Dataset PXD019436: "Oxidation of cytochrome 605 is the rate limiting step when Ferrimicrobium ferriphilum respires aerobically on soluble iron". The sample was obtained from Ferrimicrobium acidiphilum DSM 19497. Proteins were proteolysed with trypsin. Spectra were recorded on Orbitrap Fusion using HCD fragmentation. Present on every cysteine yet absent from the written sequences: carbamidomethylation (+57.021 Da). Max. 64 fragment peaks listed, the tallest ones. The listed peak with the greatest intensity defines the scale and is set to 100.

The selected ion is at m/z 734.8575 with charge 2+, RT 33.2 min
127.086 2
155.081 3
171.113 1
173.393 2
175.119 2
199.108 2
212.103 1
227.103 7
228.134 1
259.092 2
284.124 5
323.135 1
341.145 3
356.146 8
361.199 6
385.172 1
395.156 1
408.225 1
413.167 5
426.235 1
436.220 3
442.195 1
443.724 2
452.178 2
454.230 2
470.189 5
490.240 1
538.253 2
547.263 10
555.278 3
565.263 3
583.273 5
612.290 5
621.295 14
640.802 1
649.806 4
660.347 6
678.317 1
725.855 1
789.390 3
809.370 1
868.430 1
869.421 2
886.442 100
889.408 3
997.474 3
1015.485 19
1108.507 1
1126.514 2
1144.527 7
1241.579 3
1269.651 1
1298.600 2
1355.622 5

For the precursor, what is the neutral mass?
Result 1467.700 Da; calc: (m/z − 1.00728) × 2.

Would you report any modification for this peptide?
None to report.

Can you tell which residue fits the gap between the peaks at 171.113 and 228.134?
Delta = 57.021; match: glycine (G) (residue mass 57.021).

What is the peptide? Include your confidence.
1. LGGPEEPELGEWR - confident

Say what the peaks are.
175.119: y1+, 361.199: y2+, 490.240: y3+, 547.263: y4+, 660.347: y5+, 789.390: y6+, 886.442: y7+, 443.724: y7++, 1015.485: y8+, 1144.527: y9+, 1241.579: y10+, 621.295: y10++, 1298.600: y11+, 649.806: y11++, 1355.622: y12+, 678.317: y12++, 171.113: b2+, 228.134: b3+, 454.230: b5+, 583.273: b6+, 809.370: b8+, 1108.507: b11+, 868.430: y7-H2O+, 869.421: y7-NH3+, 997.474: y8-H2O+, 1126.514: y9-H2O+, 612.290: y10-H2O++, 640.802: y11-H2O++, 436.220: b5-H2O+, 565.263: b6-H2O+, 426.235: a5+, 555.278: a6+, 725.855: precursor-H2O++, 127.086: int(GP-CO), 155.081: int(GP), 199.108: int(PE-CO), 212.103: int(GGP), 227.103: int(PE), 259.092: int(EE), 284.124: int(GPE), 341.145: int(GGPE), 356.146: int(PEE), 413.167: int(GPEE)

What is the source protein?
CTP synthase (pyrG, A0A0D8FXI0), residues 266 to 278.